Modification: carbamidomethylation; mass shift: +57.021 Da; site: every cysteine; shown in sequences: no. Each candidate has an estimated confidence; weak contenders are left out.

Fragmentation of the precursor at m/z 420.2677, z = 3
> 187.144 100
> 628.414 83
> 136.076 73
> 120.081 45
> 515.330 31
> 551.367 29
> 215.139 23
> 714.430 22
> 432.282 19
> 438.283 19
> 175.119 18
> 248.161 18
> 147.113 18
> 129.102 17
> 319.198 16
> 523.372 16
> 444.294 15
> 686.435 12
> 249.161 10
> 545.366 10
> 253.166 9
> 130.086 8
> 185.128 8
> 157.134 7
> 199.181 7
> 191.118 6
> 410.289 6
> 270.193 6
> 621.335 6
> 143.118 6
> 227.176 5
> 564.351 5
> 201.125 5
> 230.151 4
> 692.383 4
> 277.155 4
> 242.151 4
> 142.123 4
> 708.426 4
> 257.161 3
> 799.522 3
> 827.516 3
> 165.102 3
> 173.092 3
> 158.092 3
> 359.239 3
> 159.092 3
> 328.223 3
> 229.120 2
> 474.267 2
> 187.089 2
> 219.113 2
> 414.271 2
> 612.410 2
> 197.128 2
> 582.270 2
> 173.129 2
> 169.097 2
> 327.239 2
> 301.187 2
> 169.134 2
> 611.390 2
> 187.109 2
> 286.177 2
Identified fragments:
- 147.113: y1 +K
- 248.161: y2 +T
- 319.198: y3 +A
- 432.282: y4 +L
- 545.366: y5 +I
- 708.426: y6 +Y
- 270.193: b2 +IR
- 438.283: b4 +PA
- 551.367: b5 +L
- 714.430: b6 +Y
- 827.516: b7 +I
- 129.102: y1-H2O
- 130.086: y1-NH3
- 230.151: y2-H2O
- 301.187: y3-H2O
- 414.271: y4-H2O
- 564.351: y10-H2O++
- 253.166: b2-NH3
- 175.119: b3-H2O++
- 410.289: a4
- 523.372: a5
- 686.435: a6
- 799.522: a7
- 286.177: internal LAT
- 136.076: immonium Y
Best hit: IRPALYILATK (prob. 0.90); or IRPALYLLATK (prob. 0.05)
Leucine and isoleucine cannot be told apart here.
Modifications: none; Elemental formula: C60H103N15O14; Error: +0.3 ppm; Order not fixed by the main ion series: I1-R2, P3-A4

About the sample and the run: Protein cleavage by trypsin. Fragmentation was carried out by HCD, with Q Exactive HF as the instrument.